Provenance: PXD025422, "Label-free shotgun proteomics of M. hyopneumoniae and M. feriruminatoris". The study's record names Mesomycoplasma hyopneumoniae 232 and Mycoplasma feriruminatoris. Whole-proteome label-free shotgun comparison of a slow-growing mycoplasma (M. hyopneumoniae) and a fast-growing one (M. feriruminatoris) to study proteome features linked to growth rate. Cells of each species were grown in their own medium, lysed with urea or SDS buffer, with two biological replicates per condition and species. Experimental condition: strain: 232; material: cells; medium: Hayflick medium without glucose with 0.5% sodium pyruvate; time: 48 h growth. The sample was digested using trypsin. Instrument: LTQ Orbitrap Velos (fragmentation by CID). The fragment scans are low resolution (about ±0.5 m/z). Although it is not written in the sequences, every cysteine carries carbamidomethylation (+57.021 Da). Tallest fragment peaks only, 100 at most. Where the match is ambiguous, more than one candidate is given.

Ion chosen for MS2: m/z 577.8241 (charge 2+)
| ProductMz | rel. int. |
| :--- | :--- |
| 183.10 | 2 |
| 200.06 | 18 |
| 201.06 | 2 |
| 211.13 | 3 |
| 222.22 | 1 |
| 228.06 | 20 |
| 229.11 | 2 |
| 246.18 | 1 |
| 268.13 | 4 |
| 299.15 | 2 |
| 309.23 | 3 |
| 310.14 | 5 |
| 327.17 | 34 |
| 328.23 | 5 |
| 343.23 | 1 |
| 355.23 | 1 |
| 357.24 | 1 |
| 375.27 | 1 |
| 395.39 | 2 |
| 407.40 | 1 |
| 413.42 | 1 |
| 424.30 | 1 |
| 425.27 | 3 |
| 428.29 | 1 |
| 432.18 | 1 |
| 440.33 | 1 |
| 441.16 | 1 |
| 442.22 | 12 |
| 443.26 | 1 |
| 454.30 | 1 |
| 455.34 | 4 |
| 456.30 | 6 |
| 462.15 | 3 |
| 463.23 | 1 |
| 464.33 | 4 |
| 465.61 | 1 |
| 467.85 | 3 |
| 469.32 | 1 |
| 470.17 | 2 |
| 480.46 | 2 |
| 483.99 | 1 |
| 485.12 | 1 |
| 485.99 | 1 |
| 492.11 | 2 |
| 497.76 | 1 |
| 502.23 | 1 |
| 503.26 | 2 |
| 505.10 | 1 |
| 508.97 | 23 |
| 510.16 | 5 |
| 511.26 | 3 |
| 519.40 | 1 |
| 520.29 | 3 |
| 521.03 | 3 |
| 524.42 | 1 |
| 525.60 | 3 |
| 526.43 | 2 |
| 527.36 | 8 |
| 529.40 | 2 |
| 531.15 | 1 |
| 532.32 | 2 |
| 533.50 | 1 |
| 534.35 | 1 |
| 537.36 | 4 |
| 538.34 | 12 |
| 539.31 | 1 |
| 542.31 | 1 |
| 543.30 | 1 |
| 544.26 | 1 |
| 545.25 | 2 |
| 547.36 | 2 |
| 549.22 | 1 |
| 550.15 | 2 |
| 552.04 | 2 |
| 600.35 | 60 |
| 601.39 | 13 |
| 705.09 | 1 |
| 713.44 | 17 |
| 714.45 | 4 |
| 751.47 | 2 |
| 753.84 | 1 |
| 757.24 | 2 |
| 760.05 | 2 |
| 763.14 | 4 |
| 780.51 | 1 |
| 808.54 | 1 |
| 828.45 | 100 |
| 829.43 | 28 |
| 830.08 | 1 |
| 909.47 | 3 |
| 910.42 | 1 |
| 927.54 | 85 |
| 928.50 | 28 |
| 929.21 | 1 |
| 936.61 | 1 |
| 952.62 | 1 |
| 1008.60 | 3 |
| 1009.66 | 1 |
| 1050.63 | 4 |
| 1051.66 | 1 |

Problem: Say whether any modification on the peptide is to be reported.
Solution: No, none to report.

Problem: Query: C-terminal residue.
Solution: Lysine (K).

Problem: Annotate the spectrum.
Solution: 600.35 [y5], 713.44 [y6 +I], 828.45 [y7 +D], 927.54 [y8 +V], 464.33 [y8++], 521.03 [y9++ +L], 228.06 [b2 +NL], 327.17 [b3 +V], 442.22 [b4 +D], 1008.60 [b9], 211.13 [b2-NH3], 309.23 [b3-H2O], 310.14 [b3-NH3], 425.27 [b4-NH3], 537.36 [b5-H2O], 538.34 [b5-NH3], 200.06 [a2], 527.36 [a5], 443.26 [b4 M+1], 539.31 [b5-NH3 M+1], 601.39 [y5 M+1], 714.45 [y6 M+1], 829.43 [y7 M+1], 928.50 [y8 M+1], 1009.66 [b9 M+1]

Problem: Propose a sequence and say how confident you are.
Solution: {"NLVDIPQEVK": 0.99}